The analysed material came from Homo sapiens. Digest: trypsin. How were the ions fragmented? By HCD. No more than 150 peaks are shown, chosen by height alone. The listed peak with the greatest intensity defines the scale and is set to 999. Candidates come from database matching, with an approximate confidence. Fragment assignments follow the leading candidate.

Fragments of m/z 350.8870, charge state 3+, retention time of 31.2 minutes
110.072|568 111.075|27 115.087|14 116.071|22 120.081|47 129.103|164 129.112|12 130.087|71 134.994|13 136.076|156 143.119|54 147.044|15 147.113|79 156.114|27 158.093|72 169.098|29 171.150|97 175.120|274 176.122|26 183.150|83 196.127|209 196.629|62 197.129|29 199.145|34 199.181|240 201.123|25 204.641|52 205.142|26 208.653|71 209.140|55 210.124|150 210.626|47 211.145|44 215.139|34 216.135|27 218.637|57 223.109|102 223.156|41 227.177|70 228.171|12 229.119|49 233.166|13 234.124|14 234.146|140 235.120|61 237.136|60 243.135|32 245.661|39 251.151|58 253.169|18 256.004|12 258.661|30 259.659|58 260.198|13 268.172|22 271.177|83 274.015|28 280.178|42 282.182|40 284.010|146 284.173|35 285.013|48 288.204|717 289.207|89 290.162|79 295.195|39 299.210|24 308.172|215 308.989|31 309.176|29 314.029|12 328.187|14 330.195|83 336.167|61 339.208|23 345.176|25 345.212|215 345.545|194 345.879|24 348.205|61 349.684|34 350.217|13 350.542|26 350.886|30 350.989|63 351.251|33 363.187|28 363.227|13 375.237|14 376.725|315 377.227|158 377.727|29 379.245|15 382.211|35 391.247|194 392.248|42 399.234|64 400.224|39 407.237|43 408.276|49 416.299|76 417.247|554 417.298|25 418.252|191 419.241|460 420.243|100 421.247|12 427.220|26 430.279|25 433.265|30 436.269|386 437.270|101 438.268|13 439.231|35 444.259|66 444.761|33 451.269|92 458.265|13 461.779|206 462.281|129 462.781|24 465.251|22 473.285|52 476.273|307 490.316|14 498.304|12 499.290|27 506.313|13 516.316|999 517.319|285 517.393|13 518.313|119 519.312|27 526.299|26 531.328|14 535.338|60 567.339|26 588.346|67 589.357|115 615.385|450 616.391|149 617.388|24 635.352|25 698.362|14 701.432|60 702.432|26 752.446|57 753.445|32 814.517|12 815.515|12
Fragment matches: 110.072 is immonium H | 111.075 is immonium H+i | 158.093 is y_1-NH3 | 169.098 is b_2-NH3 | 171.150 is internal-VV-CO | 175.120 is y_1 | 176.122 is y_1+i | 199.145 is internal-VV | 201.123 is internal-VE-CO | 209.140 is internal-HV-CO | 210.124 is b_4-NH3(2+) | 210.626 is b_4-NH3(2+)+i | 215.139 is internal-EI-CO | 218.637 is b_4(2+) | 223.156 is internal-LH-CO | 229.119 is internal-VE | 237.136 is internal-HV | 243.135 is internal-EI | 251.151 is internal-LH | 258.661 is y_4(2+) | 259.659 is b_5-NH3(2+) | 268.172 is b_5(2+) | 271.177 is y_2-NH3 | 282.182 is b_3-NH3 | 288.204 is y_2 | 289.207 is y_2+i | 299.210 is b_3 | 308.172 is internal-GLH | 309.176 is internal-GLH+i | 328.187 is internal-VVE | 345.212 is precursor-NH3(3+) | 345.545 is precursor-NH3(3+)+i | 345.879 is precursor-NH3(3+)+2i | 350.217 is internal-LHV | 350.886 is precursor(3+) | 376.725 is y_6(2+) | 377.227 is y_6(2+)+i | 377.727 is y_6(2+)+2i | 399.234 is y_3-H2O | 400.224 is y_3-NH3 | 408.276 is a_4 | 417.247 is y_3 | 418.252 is y_3+i | 419.241 is b_4-NH3 | 420.243 is b_4-NH3+i | 421.247 is b_4-NH3+2i | 433.265 is y_7(2+) | 436.269 is b_4 | 437.270 is b_4+i | 461.779 is y_8(2+) | 462.281 is y_8(2+)+i | 462.781 is y_8(2+)+2i | 465.251 is internal-HVVE | 498.304 is y_4-H2O | 499.290 is y_4-NH3 | 516.316 is y_4 | 517.319 is y_4+i | 518.313 is b_5-NH3 | 519.312 is b_5-NH3+i | 535.338 is b_5 | 615.385 is y_5 | 616.391 is y_5+i | 752.446 is y_6 | 753.445 is y_6+i
First choice: KGLHVVEIR
Confidence in the match: almost certain
Mods: none | Theoretical neutral mass: 1049.6346 Da | Error: +4.4 ppm | Source protein: Small ribosomal subunit protein uS5m (MRPS5, P82675) | Protein positions: 366-374 | Residues whose order the peaks leave open: none